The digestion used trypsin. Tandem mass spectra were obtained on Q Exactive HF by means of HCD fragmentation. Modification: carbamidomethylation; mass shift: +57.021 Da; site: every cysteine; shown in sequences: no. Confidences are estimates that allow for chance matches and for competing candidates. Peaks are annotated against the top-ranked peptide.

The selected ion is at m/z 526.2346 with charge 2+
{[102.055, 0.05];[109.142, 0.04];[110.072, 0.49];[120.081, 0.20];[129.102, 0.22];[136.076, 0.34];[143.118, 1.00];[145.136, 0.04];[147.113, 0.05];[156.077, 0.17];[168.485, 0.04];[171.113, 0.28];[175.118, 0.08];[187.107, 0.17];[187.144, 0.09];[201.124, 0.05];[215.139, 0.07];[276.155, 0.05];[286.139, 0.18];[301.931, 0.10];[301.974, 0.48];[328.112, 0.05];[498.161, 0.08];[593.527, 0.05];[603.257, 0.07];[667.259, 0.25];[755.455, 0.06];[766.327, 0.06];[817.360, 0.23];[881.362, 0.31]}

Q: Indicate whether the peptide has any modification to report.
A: Yes. Reportable: oxidation on M7.

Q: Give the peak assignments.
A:
147.113	y1 +K
276.155	y2 +E
667.259	y5 +DEM[Oxidation]
766.327	y6 +V
881.362	y7 +D
171.113	b2 +GI
286.139	b3 +D
129.102	y1-H2O
603.257	y5-CH4SO
817.360	y7-CH4SO
143.118	a2
102.055	imm. E

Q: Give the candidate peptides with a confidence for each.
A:
#1 GIDVDEM[Oxidation]EK (0.99)

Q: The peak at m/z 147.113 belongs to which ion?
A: m/z 147.113: y1, the last residue (K), charge 1+.